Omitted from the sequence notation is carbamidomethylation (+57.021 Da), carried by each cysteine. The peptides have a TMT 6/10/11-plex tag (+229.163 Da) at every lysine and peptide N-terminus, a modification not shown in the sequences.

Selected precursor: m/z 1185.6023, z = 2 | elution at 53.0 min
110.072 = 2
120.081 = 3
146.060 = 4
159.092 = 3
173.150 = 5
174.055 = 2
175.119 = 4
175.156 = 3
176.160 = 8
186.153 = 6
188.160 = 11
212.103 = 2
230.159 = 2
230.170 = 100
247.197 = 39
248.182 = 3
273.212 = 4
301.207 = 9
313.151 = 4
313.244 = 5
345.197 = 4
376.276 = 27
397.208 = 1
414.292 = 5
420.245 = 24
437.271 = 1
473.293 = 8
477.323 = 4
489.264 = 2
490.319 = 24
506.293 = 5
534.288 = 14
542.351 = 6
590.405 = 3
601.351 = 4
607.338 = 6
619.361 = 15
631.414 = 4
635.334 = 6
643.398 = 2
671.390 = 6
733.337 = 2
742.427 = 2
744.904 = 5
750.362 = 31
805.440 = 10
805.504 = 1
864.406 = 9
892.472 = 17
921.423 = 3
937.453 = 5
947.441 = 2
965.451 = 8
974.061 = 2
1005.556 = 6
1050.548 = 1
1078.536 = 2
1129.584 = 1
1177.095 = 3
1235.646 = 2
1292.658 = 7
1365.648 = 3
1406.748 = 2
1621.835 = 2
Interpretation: W[Trp->Kynurenin]NTDNTLGTEISWENK
ID confidence: 0.90
Alternative assignments: none
Mods: oxidation to kynurenine on W1
Molecular formula: C98[13C]8H162N24[15N]2O35
Calculated mass: 2369.1905 Da
Share of listed intensity explained: 68%
Bonds covered: 14 of 15
Protein match: Non-selective voltage-gated ion channel VDAC3 (Vdac3, Q60931)
Protein's organism: Mus musculus
Measured neutral mass: 2369.190 Da
Residues whose order the peaks leave open: T9-E10
Ion assignments:
| m/z | ion |
|---|---|
| 230.17 | cleaved tag |
| 750.36 | b4+ |
| 376.28 | y1+ |
| 490.32 | y2+ |
| 420.25 | b1+ |
| 892.47 | y5+ |
| 619.36 | y3+ |
| 534.29 | b2+ |
| 805.44 | y4+ |
| 864.41 | b5+ |
| 473.29 | y2-NH3+ |
| 965.45 | b6+ |
| 1292.66 | y9+ |
| 1005.56 | y6+ |
| 607.34 | a3+ |
| 635.33 | b3+ |
| 506.29 | a2+ |
| 937.45 | a6+ |
| 744.90 | y11-H2O++ |
| 601.35 | y3-H2O+ |
| 1365.65 | b10+ |
| 1177.10 | precursor-NH3++ |
| 159.09 | Imm-W |
| 947.44 | b6-H2O+ |
| 733.34 | b4-NH3+ |
| 1078.54 | b7+ |
| 1235.65 | y8+ |
| 1050.55 | a7+ |

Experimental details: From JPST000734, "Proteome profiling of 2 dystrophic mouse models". Source species: Mus musculus. Recorded for this sample: strain: C57BL/6 background; material: tibialis anterior muscle; health: mixed: healthy and Duchenne muscular dystrophy models; time: 16 weeks of age; multiplexed genotypes: wild type, mdx, mdx52 (3 mice each); fraction: IEF fraction 22. The protease used was trypsin. Instrument: Q Exactive, HCD.